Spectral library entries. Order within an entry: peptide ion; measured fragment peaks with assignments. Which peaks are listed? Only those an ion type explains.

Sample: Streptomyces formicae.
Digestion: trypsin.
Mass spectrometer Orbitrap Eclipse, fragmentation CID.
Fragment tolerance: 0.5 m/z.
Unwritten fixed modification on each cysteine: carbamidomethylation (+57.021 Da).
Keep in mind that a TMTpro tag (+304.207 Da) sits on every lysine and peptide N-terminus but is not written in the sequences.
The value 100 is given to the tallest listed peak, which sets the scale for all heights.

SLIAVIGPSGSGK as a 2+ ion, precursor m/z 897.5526
392.2 7 b1+
451.3 5 y1+
477.3 4 a2+
505.3 12 b2+
508.3 12 y2+
590.5 4 a3+
595.3 6 y3+
618.4 31 b3+
652.3 13 y4+
689.4 38 b4+
690.5 3 b4+ isotope
739.4 10 y5+
760.5 2 a5+
788.5 100 b5+
789.4 15 b5+ isotope
818.5 3 y6-H2O+
836.5 44 y6+
837.4 6 y6+ isotope
873.6 7 a6+
875.4 17 y7-H2O+
901.6 11 b6+
958.6 32 b7+
959.5 4 b7+ isotope
1006.6 53 y8+
1007.5 8 y8+ isotope
1105.6 24 y9+
1106.6 3 y9+ isotope
1124.7 2 b9-H2O+
1142.6 4 b9+
1176.7 33 y10+
1177.7 5 y10+ isotope
1286.7 7 b11+
1289.8 9 y11+
1343.8 4 b12+
1402.9 6 y12+
Est. probability: 99%

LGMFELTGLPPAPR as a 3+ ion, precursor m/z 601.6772
269.2 15 y5++
272.1 5 y2+
440.3 6 y4+
452.3 3 y9-H2O++
498.4 17 b6++
537.3 100 y5+
538.4 18 y5+ isotope
539.8 6 b7-H2O++
548.8 27 b7++
568.3 83 b8-H2O++
577.3 17 b8++
624.8 9 b9-H2O++
633.4 5 y6-NH3+
633.9 61 b9++
650.5 5 y6+
651.5 2 y6+ isotope
682.3 2 b10++
707.4 18 y7+
708.5 5 y7+ isotope
766.5 4 b12++
808.5 5 y8+
809.4 2 y8+ isotope
882.5 7 b5+
883.4 2 b5+ isotope
995.6 3 b6+
1153.6 5 b8+
1154.6 2 b8+ isotope
1266.7 13 b9+
1267.8 6 b9+ isotope
Est. probability: 99%

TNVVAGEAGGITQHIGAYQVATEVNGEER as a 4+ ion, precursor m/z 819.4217
490.1 26 y4+
604.4 100 y5+
619.4 21 b3+
703.3 85 y6+
704.3 31 y6+ isotope
718.4 17 b4+
733.4 18 y13++
832.4 33 y7+
877.0 45 b15++
933.4 76 y8+
934.4 37 y8+ isotope
941.0 69 b17++
987.4 15 y9-NH3+
1001.5 13 y18++
1004.4 85 y9+
1005.5 34 y9+ isotope
1023.0 62 b18++
1103.6 18 y10+ or b9+
1136.1 37 b20++
1171.7 20 b21++
Est. probability: 99%